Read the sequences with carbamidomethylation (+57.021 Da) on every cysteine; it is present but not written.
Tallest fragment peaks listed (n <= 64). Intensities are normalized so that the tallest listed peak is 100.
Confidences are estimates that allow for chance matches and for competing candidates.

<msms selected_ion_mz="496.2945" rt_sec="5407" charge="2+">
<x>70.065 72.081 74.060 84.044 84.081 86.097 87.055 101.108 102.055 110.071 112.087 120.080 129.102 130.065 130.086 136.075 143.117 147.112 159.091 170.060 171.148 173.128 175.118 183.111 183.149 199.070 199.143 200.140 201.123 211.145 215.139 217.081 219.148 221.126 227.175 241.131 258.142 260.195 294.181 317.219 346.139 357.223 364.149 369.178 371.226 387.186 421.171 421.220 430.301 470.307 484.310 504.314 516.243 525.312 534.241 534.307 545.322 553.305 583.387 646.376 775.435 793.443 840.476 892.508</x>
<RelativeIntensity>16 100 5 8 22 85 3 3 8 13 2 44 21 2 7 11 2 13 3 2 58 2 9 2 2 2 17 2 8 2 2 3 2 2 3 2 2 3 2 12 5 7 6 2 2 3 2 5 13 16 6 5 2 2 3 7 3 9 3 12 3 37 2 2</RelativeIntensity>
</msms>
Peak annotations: 72.081 (imm(V)), 74.060 (imm(T)), 84.081 (imm(K-NH3)), 86.097 (imm(L/I)), 101.108 (imm(K)), 120.080 (imm(F)), 129.102 (y1-H2O), 130.086 (y1-NH3), 147.112 (y1), 171.148 (a2), 199.070 (int TD-H2O), 199.143 (b2), 217.081 (int TD), 260.195 (y2), 317.219 (y3), 346.139 (int FTD-H2O), 364.149 (int FTD), 387.186 (int TDLG), 430.301 (y4), 545.322 (y5), 646.376 (y6), 775.435 (y7-H2O), 793.443 (y7), 892.508 (y8)
Proposed sequence: VVFTDLGIK (very strong)
PTMs: none
Molecular formula: C47H78N10O13
Theoretical neutral mass: 990.5750 Da
Intensity explained: 72%
Bond coverage: 8 of 8
Observed mass: 990.574 Da

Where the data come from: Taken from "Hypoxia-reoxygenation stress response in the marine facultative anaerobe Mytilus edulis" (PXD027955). Sample: Mytilus edulis. Experimental condition: material: digestive gland mitochondria; extract: phosphoprotein enrichment; treatment: normoxic control. The protease used was trypsin. Spectrometer: Q Exactive.